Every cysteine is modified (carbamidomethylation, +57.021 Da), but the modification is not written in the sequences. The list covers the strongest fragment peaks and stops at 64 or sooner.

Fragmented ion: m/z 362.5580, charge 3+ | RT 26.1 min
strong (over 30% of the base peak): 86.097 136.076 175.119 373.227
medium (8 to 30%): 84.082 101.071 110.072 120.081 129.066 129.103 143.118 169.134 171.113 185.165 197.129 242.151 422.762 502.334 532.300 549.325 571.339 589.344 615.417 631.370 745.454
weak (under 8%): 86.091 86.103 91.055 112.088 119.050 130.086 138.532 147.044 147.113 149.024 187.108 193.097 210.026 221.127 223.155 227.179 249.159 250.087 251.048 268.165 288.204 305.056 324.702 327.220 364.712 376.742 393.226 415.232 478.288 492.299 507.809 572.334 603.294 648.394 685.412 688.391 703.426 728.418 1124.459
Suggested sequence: AGIVPVAFRR
ID confidence: 0.99
Modifications: none; Formula: C50H84N16O11; Monoisotopic mass: 1084.6505 Da; Observed mass: 1084.652 Da; Order taken from the database: F8-R9
Fragment ions: 86.097 = imm L/I, 373.227 = y6^2, 175.119 = y1, 169.134 = internal VP-CO, 143.118 = internal GI-CO, 120.081 = imm F, 745.454 = y6, 532.300 = y4-NH3, 197.129 = internal VP, 171.113 = internal GI, 549.325 = y4, 631.370 = y5-NH3, 422.762 = y7^2, 242.151 = b3, 129.066 = b2, 101.071 = a2, 571.339 = internal PVAFR, 728.418 = y6-NH3, 112.088 = imm R-NH3, 507.809 = y9^2, 648.394 = y5, 268.165 = internal PVA, 478.288 = y3, 324.702 = y5^2, 364.712 = y6-NH3^2, 415.232 = internal PVAF

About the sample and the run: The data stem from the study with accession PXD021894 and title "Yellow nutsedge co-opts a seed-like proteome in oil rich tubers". Experimental condition: organism: Cyperus esculentus var. sativus. Digestion enzyme: trypsin. MS/MS on Q Exactive HF, fragmentation by HCD.